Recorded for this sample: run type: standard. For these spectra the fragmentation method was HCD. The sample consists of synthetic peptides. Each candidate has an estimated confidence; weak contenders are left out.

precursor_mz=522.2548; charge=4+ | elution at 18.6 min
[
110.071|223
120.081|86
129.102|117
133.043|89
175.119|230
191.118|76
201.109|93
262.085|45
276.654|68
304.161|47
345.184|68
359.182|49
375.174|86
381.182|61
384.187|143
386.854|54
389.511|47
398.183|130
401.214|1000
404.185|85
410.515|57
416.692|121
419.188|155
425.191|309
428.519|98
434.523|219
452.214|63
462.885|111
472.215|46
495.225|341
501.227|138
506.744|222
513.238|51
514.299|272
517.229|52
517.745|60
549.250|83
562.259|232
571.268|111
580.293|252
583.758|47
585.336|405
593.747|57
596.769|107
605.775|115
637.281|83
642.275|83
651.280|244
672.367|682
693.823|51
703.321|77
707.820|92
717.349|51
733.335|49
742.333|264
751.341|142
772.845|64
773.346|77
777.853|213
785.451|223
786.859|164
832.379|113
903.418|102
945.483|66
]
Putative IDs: {"AGSRAHHDAHTC(cam)LSALPER": "confident, 99%"}
Modifications: carbamidomethylation on C12
Elemental formula: C85H136N32O28S
Precursor error: -1.0 ppm
Share of listed intensity explained: 68%
Bonds covered: 12 of 18
Annotation: 175.119 [y1] | 304.161 [y2] | 401.214 [y3] | 201.109 [y3²⁺] | 514.299 [y4] | 585.336 [y5] | 672.367 [y6] | 785.451 [y7] | 945.483 [y8] | 580.293 [b6] | 717.349 [b7] | 359.182 [b7²⁺] | 832.379 [b8] | 416.692 [b8²⁺] | 903.418 [b9] | 452.214 [b9²⁺] | 571.268 [b11²⁺] | 381.182 [b11³⁺] | 651.280 [b12²⁺] | 434.523 [b12³⁺] | 707.820 [b13²⁺] | 472.215 [b13³⁺] | 751.341 [b14²⁺] | 501.227 [b14³⁺] | 786.859 [b15²⁺] | 384.187 [y3-NH3] | 562.259 [b11-H2O²⁺] | 642.275 [b12-H2O²⁺] | 742.333 [b14-H2O²⁺] | 777.853 [b15-H2O²⁺] | 517.745 [prec-H2O⁴⁺] | 262.085 [int(TC(cam))] | 110.071 [imm. H] | 133.043 [imm. C(cam)]